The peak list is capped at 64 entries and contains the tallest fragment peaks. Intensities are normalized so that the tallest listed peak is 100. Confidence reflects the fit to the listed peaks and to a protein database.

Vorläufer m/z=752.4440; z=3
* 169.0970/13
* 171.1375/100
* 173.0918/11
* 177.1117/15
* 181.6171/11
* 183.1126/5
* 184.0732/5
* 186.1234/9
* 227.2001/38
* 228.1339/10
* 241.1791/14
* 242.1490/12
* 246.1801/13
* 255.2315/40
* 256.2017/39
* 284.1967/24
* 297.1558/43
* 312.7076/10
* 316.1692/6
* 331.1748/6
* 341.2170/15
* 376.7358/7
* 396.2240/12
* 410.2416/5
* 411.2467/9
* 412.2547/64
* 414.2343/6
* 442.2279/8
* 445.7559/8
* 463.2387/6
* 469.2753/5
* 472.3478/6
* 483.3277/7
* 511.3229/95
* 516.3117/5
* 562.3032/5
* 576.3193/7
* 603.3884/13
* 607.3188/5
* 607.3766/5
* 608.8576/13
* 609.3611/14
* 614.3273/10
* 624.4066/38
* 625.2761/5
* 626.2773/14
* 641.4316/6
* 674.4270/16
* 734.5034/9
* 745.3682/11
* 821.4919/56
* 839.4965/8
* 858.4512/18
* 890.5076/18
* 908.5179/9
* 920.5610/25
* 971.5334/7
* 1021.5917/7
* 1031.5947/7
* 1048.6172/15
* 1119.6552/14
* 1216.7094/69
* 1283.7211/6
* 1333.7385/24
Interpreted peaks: 246.1801 [y2]; 472.3478 [y4]; 603.3884 [y5]; 674.4270 [y6]; 821.4919 [y7]; 411.2467 [y7++]; 920.5610 [y8]; 1048.6172 [y9]; 1119.6552 [y10]; 1216.7094 [y11]; 608.8576 [y11++]; 284.1967 [b2]; 412.2547 [b3]; 511.3229 [b4]; 624.4066 [b5]; 839.4965 [b7]; 1031.5947 [y9-NH3]; 607.3766 [b5-NH3]; 908.5179 [b8-H2O]; 1021.5917 [b9-H2O]; 256.2017 [a2]; 483.3277 [a4]; 169.0970 [int. PA]; 228.1339 [int. QV]; 242.1490 [int. LQ]; 297.1558 [int. PAQ]; 316.1692 [int. AML]; 341.2170 [int. LQV]; 396.2240 [int. PAQV]; 410.2416 [int. LPAQ]; 463.2387 [int. FAML]; 469.2753 [int. QVLQ]; 614.3273 [int. PAQVFA]; 609.3611 [y11++ 13C]
Top hit: [Carbamidomethyl]-LLQVLQSSLPAQVFAMLIVK (confidence 75%); anything else (confidence 25%)

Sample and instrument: The sample is from Drosophila melanogaster. Conditions of this sample: material: ovary; extract: streptavidin-enriched biotinylated peptides. The enzyme used for digestion was trypsin. Instrument: Orbitrap Eclipse; fragmentation: HCD.